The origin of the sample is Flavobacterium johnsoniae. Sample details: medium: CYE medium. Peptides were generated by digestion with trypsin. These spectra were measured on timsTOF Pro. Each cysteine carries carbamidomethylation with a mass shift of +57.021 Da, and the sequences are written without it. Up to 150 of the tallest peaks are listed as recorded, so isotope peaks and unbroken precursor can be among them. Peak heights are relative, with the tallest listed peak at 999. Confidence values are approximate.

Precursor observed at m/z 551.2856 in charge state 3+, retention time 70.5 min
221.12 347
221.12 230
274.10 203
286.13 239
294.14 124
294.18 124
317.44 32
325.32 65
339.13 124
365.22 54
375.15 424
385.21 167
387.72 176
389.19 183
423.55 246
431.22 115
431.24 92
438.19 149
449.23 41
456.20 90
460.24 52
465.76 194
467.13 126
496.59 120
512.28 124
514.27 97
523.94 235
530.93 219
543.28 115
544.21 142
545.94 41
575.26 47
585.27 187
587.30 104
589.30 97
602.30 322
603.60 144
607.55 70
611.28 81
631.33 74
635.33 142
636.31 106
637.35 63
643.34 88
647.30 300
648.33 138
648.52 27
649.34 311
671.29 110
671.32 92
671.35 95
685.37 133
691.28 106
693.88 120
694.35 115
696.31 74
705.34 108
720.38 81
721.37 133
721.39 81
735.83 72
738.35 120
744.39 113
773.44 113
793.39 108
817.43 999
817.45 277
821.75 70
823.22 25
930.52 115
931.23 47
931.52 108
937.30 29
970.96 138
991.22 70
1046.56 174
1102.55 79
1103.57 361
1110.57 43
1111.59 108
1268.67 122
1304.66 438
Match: FTVTTGDIPAHFAFK
Assignment confidence: almost certain, 99%
Modifications: none; Formula: C79H114N18O21; Calculated mass: 1650.8406 Da; Protein match: DNA-binding beta-propeller fold protein YncE (SAMN05444388_10112, A0A1M5FMB6); Location: 363-377; Measured neutral mass: 1650.835 Da
Peak identities:
817.43  y(7)+
1304.66  y(12)+
375.15  internal-TTGD
602.30  y(11)++
649.34  y(5)+
221.12  a(2)+
465.76  y(8)++
294.18  y(2)+
512.28  y(4)+
431.22  b(4)-H2O+
543.28  y(10)-NH3++
930.52  y(8)+
744.39  y(14)-NH3++
931.52  y(8)+ isotope
514.27  y(9)-H2O++
589.30  b(6)-H2O+
671.32  internal-PAHFAF
720.38  y(6)+
1102.55  y(10)+
365.22  y(3)+
449.23  b(4)+